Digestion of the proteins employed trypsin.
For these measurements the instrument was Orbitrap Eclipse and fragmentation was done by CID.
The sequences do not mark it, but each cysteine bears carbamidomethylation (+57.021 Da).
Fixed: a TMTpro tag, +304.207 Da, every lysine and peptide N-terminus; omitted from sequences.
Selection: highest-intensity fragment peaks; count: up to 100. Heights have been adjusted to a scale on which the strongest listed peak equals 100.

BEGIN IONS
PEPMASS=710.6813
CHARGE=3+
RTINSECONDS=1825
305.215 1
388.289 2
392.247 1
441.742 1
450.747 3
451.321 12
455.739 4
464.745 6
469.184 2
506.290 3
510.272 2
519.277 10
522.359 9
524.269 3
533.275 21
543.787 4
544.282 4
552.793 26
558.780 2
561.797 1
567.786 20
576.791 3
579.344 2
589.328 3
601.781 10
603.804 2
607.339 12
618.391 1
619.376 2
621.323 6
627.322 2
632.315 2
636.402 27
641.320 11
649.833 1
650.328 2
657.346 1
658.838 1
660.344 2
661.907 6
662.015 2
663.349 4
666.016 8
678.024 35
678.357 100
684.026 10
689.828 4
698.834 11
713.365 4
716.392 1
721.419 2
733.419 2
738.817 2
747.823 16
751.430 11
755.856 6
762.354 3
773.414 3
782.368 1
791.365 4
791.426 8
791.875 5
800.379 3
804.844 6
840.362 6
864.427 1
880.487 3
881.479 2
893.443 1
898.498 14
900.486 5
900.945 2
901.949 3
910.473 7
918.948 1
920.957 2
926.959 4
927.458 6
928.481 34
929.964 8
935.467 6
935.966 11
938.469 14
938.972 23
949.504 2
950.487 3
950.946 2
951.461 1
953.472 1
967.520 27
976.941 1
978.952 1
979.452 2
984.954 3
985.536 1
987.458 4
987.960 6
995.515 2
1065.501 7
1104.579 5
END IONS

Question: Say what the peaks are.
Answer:
  451.321 y1 +K
  522.359 y2 +A
  636.402 y3 +N
  751.430 y4 +D
  898.498 y5 +F
  1065.501 y6 +S[+79.9663]
  601.781 y7++ +H
  762.354 y10++ +PSH
  392.247 b1 +S
  506.290 b2 +N
  607.339 b3 +T
  791.426 b5 +PS
  928.481 b6 +H
  464.745 b6++
  533.275 b7++ +H
  747.823 b10++ +S[+79.9663]FD
  804.844 b11++ +N
  840.362 b12++ +A
  618.391 y3-H2O
  619.376 y3-NH3
  733.419 y4-H2O
  880.487 y5-H2O
  881.479 y5-NH3
  967.520 y6-H3PO4
  1104.579 y7-H3PO4
  552.793 y7-H3PO4++
  621.323 y8-H3PO4++
  713.365 y10-H3PO4++
  589.328 b3-H2O
  773.414 b5-H2O
  910.473 b6-H2O
  455.739 b6-H2O++
  524.269 b7-H2O++
  567.786 b8-H3PO4++
  641.320 b9-H3PO4++
  698.834 b10-H3PO4++
  738.817 b10-H2O++
  755.856 b11-H3PO4++
  579.344 a3
  900.486 a6
  678.024 precursor-H3PO4+++
  305.215 cleaved tag

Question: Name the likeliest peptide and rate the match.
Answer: SNTPSHHS[+79.9663]FDNAK
Conf.: confident, 99%

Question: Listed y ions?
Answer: y1, y2, y3, y4, y5, y6, y7 and y10.